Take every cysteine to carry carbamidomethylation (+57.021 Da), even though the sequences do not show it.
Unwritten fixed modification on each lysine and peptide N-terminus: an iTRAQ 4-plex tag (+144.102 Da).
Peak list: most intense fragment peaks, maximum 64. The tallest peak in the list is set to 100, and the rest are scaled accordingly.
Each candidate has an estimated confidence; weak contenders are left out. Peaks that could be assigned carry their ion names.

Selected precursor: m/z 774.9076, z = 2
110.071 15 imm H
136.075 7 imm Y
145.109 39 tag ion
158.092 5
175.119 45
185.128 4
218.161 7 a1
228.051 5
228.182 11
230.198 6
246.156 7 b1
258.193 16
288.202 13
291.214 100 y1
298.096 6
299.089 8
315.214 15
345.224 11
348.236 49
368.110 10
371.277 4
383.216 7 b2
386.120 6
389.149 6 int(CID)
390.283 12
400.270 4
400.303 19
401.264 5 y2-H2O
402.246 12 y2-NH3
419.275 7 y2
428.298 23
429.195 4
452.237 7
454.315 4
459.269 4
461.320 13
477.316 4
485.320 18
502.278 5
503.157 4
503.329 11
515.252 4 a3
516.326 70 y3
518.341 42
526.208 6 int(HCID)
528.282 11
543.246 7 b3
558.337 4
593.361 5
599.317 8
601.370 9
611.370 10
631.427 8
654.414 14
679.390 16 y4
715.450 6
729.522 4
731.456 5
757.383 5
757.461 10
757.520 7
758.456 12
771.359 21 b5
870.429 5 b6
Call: THCIDVYPQK (0.99)
Formula: C63[13C]6H109N17[15N]2O19S; Calculated monoisotopic mass: 1547.8010 Da; Error: -0.2 ppm; Intensity explained: 40%; Bonds covered: 8 of 9; Protein match: Septin-9 (Septin12, A0A2R8VJU7); Position in protein: 215-224; Species: Mus musculus; Observed mass: 1547.801 Da

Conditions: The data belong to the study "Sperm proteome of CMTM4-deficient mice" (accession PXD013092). The analysed material came from Mus musculus. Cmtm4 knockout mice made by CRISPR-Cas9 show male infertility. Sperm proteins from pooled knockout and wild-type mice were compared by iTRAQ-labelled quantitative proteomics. Recorded for this sample: material: sperm; itraq mix: Cmtm4 knockout and wild type. Peptides were generated by digestion with trypsin. Spectra from Q Exactive.